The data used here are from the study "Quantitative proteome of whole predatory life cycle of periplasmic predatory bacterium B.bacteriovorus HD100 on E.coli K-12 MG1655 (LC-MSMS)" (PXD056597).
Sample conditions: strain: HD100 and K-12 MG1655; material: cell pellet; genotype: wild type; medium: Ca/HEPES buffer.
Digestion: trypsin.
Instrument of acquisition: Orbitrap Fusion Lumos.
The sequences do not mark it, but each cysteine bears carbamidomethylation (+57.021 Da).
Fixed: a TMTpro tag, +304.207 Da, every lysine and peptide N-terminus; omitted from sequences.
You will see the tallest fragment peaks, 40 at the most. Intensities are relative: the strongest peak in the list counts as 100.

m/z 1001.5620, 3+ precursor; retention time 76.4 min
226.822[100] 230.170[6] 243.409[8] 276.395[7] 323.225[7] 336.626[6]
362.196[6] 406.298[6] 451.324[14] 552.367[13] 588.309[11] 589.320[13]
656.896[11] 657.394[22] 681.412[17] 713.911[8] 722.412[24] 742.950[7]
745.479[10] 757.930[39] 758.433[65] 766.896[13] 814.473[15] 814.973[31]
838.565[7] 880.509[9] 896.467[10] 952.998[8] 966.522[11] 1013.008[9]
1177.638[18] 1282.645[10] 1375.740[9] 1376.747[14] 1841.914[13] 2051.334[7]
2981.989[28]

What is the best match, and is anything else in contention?
#1 TKLEMTMALPTPEAAQETK, very high

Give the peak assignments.
y1: 451.324
y2: 552.367
y8 2+: 589.320
b6 2+: 656.896
y3: 681.412
b7 2+: 722.412
b8 2+: 757.930
b8 2+ iso1: 758.433
b9 2+: 814.473
b2: 838.565
y5: 880.509
y14 2+: 896.467
y15-H2O 2+: 952.998
y8: 1177.638
y10: 1375.740
y10 iso1: 1376.747

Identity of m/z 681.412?
At m/z 681.412: y3, corresponding to the last 3 residues (ETK), charge 1+.

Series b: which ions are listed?
b2, b6, b7, b8 and b9.

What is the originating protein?
Activator of Hsp90 ATPase homologue 1/2-like C-terminal domain-containing protein (Bd3667, Q6MH87), residues 111 to 129.

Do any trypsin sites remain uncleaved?
The count is 1, after K2.